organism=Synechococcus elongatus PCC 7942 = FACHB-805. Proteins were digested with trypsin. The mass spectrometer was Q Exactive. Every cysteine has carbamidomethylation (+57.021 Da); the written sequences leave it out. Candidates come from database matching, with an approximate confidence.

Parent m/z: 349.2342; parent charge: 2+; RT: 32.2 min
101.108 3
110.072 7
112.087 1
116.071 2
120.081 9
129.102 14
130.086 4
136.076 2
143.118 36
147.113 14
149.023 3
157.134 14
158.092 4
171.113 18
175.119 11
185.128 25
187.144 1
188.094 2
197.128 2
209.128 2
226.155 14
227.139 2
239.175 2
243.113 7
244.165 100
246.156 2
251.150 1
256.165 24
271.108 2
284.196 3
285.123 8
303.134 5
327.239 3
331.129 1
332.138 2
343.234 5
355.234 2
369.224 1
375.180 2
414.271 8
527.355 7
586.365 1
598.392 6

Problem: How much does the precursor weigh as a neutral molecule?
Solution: 696.454 Da, found by subtracting 1.00728 from the m/z and multiplying the difference by 2.

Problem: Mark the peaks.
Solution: 147.113 y1 +K, 244.165 y2 +P, 343.234 y3 +V, 414.271 y4 +A, 527.355 y5 +I, 598.392 y6 +A, 171.113 b2 +VA, 284.196 b3 +I, 355.234 b4 +A, 129.102 y1-H2O, 130.086 y1-NH3, 226.155 y2-H2O, 227.139 y2-NH3, 143.118 a2, 327.239 a4, 157.134 internal-AI-CO, 185.128 internal-AI, 197.128 internal-VP, 256.165 internal-AIA, 101.108 immonium K

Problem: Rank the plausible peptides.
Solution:
1) VAIAVPK, 99%

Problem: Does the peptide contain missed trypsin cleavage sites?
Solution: No missed sites.

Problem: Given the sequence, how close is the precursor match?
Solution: m/z (calc) = 349.2340; error = +0.6 ppm.

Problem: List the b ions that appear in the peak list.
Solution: b2, b3 and b4.

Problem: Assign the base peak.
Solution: The peak at m/z 244.165 is the ion y2, which here means the last 2 residues (PK), charge 1+.